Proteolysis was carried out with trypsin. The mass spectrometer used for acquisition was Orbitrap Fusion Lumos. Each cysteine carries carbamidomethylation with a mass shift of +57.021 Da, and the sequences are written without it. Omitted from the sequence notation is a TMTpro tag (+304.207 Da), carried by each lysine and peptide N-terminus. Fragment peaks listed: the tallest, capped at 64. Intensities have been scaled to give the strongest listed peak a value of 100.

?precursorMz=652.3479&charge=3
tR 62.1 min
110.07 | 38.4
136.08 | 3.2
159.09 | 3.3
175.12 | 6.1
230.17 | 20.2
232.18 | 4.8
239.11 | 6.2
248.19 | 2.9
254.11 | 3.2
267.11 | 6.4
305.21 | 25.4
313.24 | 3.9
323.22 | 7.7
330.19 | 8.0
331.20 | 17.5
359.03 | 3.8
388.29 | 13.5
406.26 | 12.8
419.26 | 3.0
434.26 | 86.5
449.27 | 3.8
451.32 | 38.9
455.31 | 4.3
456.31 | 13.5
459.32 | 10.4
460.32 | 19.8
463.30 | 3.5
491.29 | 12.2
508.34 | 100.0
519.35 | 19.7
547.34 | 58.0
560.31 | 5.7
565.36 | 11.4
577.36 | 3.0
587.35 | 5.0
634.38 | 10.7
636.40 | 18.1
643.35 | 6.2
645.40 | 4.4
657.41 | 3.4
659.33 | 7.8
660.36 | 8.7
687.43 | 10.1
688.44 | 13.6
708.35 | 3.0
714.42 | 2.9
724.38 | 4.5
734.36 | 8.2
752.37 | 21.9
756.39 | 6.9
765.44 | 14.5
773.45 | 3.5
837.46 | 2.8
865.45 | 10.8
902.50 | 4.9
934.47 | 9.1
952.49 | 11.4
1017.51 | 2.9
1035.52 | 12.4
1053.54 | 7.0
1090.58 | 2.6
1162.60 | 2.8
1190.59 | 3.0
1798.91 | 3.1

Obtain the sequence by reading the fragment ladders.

The neutral mass is 1954.022 Da for the 3+ precursor at m/z 652.3479.

y-ion ladder, read starting at the C-terminus, from H2O plus a proton (19.018):
y1 451.32: +432.30 = K(+304.21)
y2 565.36: +114.04 = N
y3 636.40: +71.04 = A
y4 765.44: +129.04 = E
y5 902.50: +137.06 = H
y7 1090.58: +188.08 = a gap that could be G + M, or S + T
From the last y ion up to MH+: 864.45 = a stretch of undetermined residues

b fragments, read from the N-terminus, starting with one proton (1.007):
b1 491.29: +490.28 = W with the terminal +304.21
b3 752.37: +261.08 = a gap that could be C(+57.02) + T, or M(+15.99) + N
b4 865.45: +113.08 = L/I
b5 952.49: +87.04 = S
b6 1053.54: +101.05 = T
b7 1190.59: +137.05 = H

These singly charged ions give only part of the sequence: W[261.08]LSTHEANK. L = Leu or Ile.

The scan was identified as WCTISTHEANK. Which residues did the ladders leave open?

- C(cam)T: calculated 261.078, observed 261.08
Calculated mass 1954.023 Da; observed 1954.022 Da.

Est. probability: 99%
Fragment ions: [(110.07, "Imm-H"), (159.09, "Imm-W"), (305.21, "tag ion"), (451.32, "y1"), (463.30, "a1"), (491.29, "b1"), (565.36, "y2"), (636.40, "y3"), (724.38, "a3"), (734.36, "b3-H2O"), (752.37, "b3"), (765.44, "y4"), (837.46, "a4"), (865.45, "b4"), (902.50, "y5"), (934.47, "b5-H2O"), (952.49, "b5"), (1035.52, "b6-H2O"), (1053.54, "b6"), (1090.58, "y7"), (1162.60, "a7"), (1190.59, "b7")]